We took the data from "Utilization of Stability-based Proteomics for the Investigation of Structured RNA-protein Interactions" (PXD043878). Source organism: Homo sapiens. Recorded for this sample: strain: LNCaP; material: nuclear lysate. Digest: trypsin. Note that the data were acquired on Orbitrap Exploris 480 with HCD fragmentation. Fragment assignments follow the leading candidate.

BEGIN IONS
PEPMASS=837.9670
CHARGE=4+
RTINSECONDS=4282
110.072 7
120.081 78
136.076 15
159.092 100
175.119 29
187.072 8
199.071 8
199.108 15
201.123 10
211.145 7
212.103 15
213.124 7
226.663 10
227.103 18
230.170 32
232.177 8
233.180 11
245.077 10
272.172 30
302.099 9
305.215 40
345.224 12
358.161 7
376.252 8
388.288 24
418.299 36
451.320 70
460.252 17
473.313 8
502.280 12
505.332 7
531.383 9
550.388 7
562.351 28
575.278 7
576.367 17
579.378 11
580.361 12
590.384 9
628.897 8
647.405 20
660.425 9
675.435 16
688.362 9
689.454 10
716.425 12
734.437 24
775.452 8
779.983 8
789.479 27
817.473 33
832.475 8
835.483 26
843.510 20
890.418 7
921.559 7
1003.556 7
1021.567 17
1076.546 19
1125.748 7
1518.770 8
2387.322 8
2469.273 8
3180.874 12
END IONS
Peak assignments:
ion	m/z
y(1)+ +K(+304.21)	451.320
y(2)+ +E	580.361
y(4)+ +LK(+304.21)	1125.748
y(5)++ +M	628.897
y(10)++	843.510
y(12)++ +GV	921.559
b(1)+ +(+304.21)-L	418.299
b(2)+ +S	505.332
b(3)+ +A	576.367
b(4)+ +A	647.405
b(5)+ +S	734.437
b(6)+ +T	835.483
b(7)+ +W	1021.567
y(2)-H2O+	562.351
b(5)-H2O+	716.425
b(6)-H2O+	817.473
b(7)-H2O+	1003.556
int EG	187.072
int TV	201.123
int ED	245.077
int DEG	302.099
int LED	358.161
int LK(+304.21)E	675.435
Imm-W	159.092
tag ion	305.215
Possible peptides:
1. (+304.21)-LSAASTWLEDEGVGATTVMLK(+304.21)EK(+304.21): 0.99
Mods: a TMTpro tag on the N-terminus, a TMTpro tag on K21 and a TMTpro tag on K23
Chemical formula: C130[13C]21H249N29[15N]6O46S
Theoretical neutral mass: 3347.8468 Da
Mass error: -2.4 ppm
Matched intensity: 50%
Cleavages seen: 13 of 22
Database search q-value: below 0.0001